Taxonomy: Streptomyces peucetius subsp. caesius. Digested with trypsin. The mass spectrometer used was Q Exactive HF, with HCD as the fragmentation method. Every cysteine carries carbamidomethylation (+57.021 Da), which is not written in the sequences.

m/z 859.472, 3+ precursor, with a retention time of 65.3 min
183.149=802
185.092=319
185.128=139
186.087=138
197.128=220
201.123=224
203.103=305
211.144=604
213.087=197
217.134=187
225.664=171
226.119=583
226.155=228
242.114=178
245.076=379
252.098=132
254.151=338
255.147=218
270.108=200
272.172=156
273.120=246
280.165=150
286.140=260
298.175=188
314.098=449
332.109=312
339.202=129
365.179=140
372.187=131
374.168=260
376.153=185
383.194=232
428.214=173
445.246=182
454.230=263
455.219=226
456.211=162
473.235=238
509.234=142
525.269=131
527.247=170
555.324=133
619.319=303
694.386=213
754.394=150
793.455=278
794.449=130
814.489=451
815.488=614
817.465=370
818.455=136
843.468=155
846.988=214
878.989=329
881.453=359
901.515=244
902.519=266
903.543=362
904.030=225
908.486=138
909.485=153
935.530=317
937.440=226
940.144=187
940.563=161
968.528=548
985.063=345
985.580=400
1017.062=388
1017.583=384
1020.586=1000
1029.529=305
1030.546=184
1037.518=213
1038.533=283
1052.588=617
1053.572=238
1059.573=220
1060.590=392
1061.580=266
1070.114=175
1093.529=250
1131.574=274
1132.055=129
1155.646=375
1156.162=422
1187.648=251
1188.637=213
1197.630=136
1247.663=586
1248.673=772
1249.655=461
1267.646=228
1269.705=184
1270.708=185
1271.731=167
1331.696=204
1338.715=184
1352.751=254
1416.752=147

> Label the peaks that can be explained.
185.092 [b2-H2O]; 203.103 [b2]; 242.114 [b3-H2O]; 255.147 [y2-NH3]; 272.172 [y2]; 273.120 [internal-TGN]; 372.187 [internal-TGNV]; 374.168 [b4]; 455.219 [b5-H2O]; 456.211 [b5-NH3]; 473.235 [b5]; 527.247 [b6-NH3]; 555.324 [y5-CH4SO]; 619.319 [y5]; 843.468 [y14++]; 846.988 [y15-CH4SO++]; 878.989 [y15++]; 881.453 [y7]; 935.530 [y16++]; 985.063 [y17-CH4SO++]; 1017.062 [y17++]; 1020.586 [y18-CH4SO++]; 1029.529 [y9-CH4SO]; 1052.588 [y18++]; 1093.529 [y9]; 1155.646 [y21-CH4SO++]; 1187.648 [y21++]; 1352.751 [b13-H2O]; 1416.752 [y12]

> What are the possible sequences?
TTGNVAYLALRPLLPDYVLSM(+15.99)PR 0.99
Likely also present: AVDESIPQPERDVDKPFLM(+15.99)PIEDVFTITGR [z=4] - 286.140 [b3]; 694.386 [y6]; 793.455 [y7]; 908.486 [y8]; 1037.518 [y9]; 1247.663 [y11]